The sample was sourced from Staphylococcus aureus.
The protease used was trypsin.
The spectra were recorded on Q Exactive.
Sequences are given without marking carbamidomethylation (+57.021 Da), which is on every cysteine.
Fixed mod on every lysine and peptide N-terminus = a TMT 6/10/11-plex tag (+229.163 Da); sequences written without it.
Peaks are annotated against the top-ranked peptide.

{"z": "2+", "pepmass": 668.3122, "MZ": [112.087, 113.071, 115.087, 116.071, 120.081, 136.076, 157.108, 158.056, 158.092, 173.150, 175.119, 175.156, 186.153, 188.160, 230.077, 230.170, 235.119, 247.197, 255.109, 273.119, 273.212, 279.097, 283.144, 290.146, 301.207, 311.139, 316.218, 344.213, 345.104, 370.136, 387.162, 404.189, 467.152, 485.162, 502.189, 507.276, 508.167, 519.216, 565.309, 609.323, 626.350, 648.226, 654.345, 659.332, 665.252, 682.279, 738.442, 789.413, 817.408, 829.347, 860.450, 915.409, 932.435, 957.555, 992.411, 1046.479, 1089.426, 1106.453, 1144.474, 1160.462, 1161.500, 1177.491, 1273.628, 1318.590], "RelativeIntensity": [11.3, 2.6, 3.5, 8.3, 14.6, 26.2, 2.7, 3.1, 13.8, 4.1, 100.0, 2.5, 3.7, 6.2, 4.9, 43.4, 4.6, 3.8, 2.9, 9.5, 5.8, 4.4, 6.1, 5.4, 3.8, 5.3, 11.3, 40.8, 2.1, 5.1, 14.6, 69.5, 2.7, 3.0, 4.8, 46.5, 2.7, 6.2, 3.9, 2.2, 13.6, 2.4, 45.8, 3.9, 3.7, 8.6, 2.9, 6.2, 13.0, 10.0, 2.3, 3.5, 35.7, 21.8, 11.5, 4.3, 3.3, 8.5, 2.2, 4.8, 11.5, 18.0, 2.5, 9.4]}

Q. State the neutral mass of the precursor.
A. 1334.610 Da = 2 × (m/z − 1.00728).

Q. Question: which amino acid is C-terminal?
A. Arginine, i.e. R.

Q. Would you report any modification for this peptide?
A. No.

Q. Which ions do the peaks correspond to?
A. 175.119 -> y_1; 404.189 -> y_3; 507.276 -> b_2; 654.345 -> b_3; 230.170 -> whole tag; 344.213 -> b_1; 932.435 -> b_5; 136.076 -> Y immonium; 120.081 -> F immonium; 387.162 -> y_3-NH3; 158.092 -> y_1-NH3; 626.350 -> a_3; 817.408 -> b_4; 1161.500 -> b_7; 992.411 -> y_7; 112.087 -> R-NH3 immonium; 316.218 -> a_1; 829.347 -> y_6; 273.119 -> y_2-NH3; 682.279 -> y_5; 789.413 -> a_4; 519.216 -> y_4; 283.144 -> int YF-CO; 290.146 -> y_2; 311.139 -> int YF; 230.077 -> int DN; 502.189 -> y_4-NH3; 279.097 -> int YD; 1046.479 -> b_6; 665.252 -> y_5-NH3; 915.409 -> b_5-NH3; 508.167 -> int YDND; 157.108 -> y_1-H2O; 1144.474 -> b_7-NH3; 345.104 -> int DND

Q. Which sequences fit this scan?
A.
#1 NYFYDNDR (99%)

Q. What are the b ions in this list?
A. b1, b2, b3, b4, b5, b6 and b7.

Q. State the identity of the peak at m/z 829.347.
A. The ion at m/z 829.347 is y_6, corresponding to the last 6 residues (FYDNDR), charge 1+.

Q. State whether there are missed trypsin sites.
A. No site was missed.

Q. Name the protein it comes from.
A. Monofunctional glycosyltransferase (mgt, Q99T05), residues 141 to 148.